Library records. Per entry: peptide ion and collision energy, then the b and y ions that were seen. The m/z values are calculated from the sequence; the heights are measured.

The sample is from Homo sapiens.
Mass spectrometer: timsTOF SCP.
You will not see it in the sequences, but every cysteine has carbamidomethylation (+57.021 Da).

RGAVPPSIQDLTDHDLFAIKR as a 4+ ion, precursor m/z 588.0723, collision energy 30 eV
241.15[448] [b_5²⁺];
285.17[410] [b_3];
289.67[123] [b_6²⁺];
303.21[118] [y_2];
384.24[999] [b_4];
416.30[128] [y_3];
481.29[249] [b_5];
487.34[523] [y_4];
500.29[335] [y_8²⁺];
557.80[262] [y_9²⁺];
608.33[159] [y_10²⁺];
634.40[204] [y_5];
664.87[23] [y_11²⁺];
665.37[201] [b_7];
722.38[191] [y_12²⁺];
747.49[121] [y_6];
778.46[98] [b_8];
786.41[310] [y_13²⁺];
842.95[113] [y_14²⁺];
862.51[128] [y_7];
886.47[75] [y_15²⁺];
935.00[226] [y_16²⁺];
967.49[88] [b_18²⁺];
999.57[113] [y_8];
1021.54[30] [b_10];
1114.60[83] [y_9];
1215.65[118] [y_10];
1328.73[23] [y_11]

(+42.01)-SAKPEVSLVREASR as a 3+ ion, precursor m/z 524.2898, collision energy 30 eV
329.18[464] [b_3];
333.19[824] [y_3];
415.75[780] [y_7²⁺];
459.26[990] [y_8²⁺];
462.23[570] [y_4];
477.27[105] [b_9²⁺];
508.80[535] [y_9²⁺];
573.32[464] [y_10²⁺];
621.84[999] [y_11²⁺];
655.36[237] [b_12²⁺];
685.89[605] [y_12²⁺];
717.40[359] [y_6];
721.41[710] [y_13²⁺];
741.38[359] [b_7];
830.48[639] [y_7]

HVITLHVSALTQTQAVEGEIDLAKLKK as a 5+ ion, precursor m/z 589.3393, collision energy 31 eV
237.13[999] [b_2];
275.21[387] [y_2];
350.22[160] [b_3];
350.76[416] [y_6²⁺];
351.21[467] [b_6²⁺];
388.29[576] [y_3];
400.74[481] [b_7²⁺];
408.27[379] [y_7²⁺];
444.26[591] [b_8²⁺];
451.27[248] [b_4];
464.81[190] [y_8²⁺];
479.78[678] [b_9²⁺];
516.39[496] [y_4];
529.33[452] [y_9²⁺];
536.32[802] [b_10²⁺];
564.35[335] [b_5];
586.84[503] [b_11²⁺];
587.42[335] [y_5];
622.37[890] [y_11²⁺];
650.87[467] [b_12²⁺];
671.90[583] [y_12²⁺];
700.51[343] [y_6];
701.40[503] [b_13²⁺];
701.41[671] [b_6];
707.42[984] [y_13²⁺];
800.48[372] [b_7];
815.53[299] [y_7];
821.97[948] [y_15²⁺];
887.51[474] [b_8];
928.62[539] [y_8];
936.53[255] [y_17²⁺];
958.55[299] [b_9];
1057.66[175] [y_9];
1114.68[66] [y_10];
1172.68[80] [b_11]

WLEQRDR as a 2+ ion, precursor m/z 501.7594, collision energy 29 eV
290.15[871] [y_2];
300.17[781] [b_2];
429.21[435] [b_3];
557.27[628] [b_4];
574.31[999] [y_4];
703.35[615] [y_5];
816.43[679] [y_6];
828.40[819] [b_6]

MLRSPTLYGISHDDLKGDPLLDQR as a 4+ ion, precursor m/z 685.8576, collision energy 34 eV
245.13[154] [b_2];
266.15[271] [y_4²⁺];
303.18[481] [y_2];
343.69[370] [b_6²⁺];
371.22[598] [y_6²⁺];
401.23[345] [b_3];
418.20[512] [y_3];
457.24[271] [y_8²⁺];
488.26[253] [b_4];
510.27[265] [b_9²⁺];
521.29[549] [y_9²⁺];
531.29[728] [y_4];
566.81[444] [b_10²⁺];
577.83[296] [y_10²⁺];
585.32[746] [b_5];
610.33[462] [b_11²⁺];
635.34[746] [y_11²⁺];
644.37[382] [y_5];
678.86[278] [b_12²⁺];
686.37[561] [b_6];
692.86[444] [y_12²⁺];
736.37[345] [b_13²⁺];
741.43[999] [y_6];
793.89[327] [b_14²⁺];
799.45[598] [b_7];
804.90[327] [y_14²⁺];
850.43[339] [b_15²⁺];
856.45[419] [y_7];
861.44[432] [y_15²⁺];
889.96[426] [y_16²⁺];
913.47[123] [y_8];
914.47[216] [b_16²⁺];
962.51[290] [b_8];
1000.50[197] [b_18²⁺];
1019.53[179] [b_9];
1041.57[160] [y_9];
1049.03[210] [b_19²⁺];
1132.62[142] [b_10]

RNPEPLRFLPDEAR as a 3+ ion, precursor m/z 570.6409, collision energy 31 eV
246.16[999] [y_2];
249.13[819] [b_4²⁺];
271.15[108] [b_2];
297.65[770] [b_5²⁺];
375.20[638] [y_3];
432.25[891] [b_7²⁺];
490.23[470] [y_4];
497.25[698] [b_4];
502.27[493] [y_8²⁺];
505.78[842] [b_8²⁺];
562.32[759] [b_9²⁺];
587.28[470] [y_5];
594.30[614] [b_5];
607.34[518] [y_10²⁺];
668.36[662] [b_11²⁺];
700.36[229] [y_6];
707.38[891] [b_6];
720.39[301] [y_12²⁺];
732.88[662] [b_12²⁺];
768.40[650] [b_13²⁺];
777.41[722] [y_13²⁺];
847.43[397] [y_7]

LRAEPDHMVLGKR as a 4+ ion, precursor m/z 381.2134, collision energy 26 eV
270.19[314] [b_2];
303.21[474] [y_2];
341.23[377] [b_3];
360.24[577] [y_3];
410.21[428] [b_7²⁺];
420.75[303] [y_7²⁺];
470.27[297] [b_4];
473.32[308] [y_4];
567.32[205] [b_5];
572.39[382] [y_5];
682.35[999] [b_6];
703.43[240] [y_6]

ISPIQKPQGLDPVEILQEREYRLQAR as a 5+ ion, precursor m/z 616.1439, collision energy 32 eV
403.74[999] [y_6²⁺];
487.30[190] [y_4];
546.31[172] [y_8²⁺];
610.83[233] [y_9²⁺];
643.40[190] [y_5];
674.86[323] [y_10²⁺];
751.91[327] [b_14²⁺];
787.94[366] [y_12²⁺];
806.46[297] [y_6];
949.55[95] [b_9];
950.52[138] [y_15²⁺];
993.55[99] [b_18²⁺];
1008.04[215] [y_16²⁺]

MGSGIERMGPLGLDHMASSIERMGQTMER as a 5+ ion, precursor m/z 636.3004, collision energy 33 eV
366.18[999] [b_7²⁺];
435.20[985] [y_3];
504.74[756] [y_8²⁺];
536.25[742] [y_4];
664.31[661] [y_5];
669.32[648] [y_11²⁺];
712.83[797] [y_12²⁺];
721.33[621] [y_6];
731.35[135] [b_7];
748.35[770] [y_13²⁺];
776.37[756] [b_15²⁺];
813.87[972] [y_14²⁺];
882.40[959] [y_15²⁺];
919.41[904] [b_9];
939.92[675] [y_16²⁺];
1081.51[324] [y_19²⁺]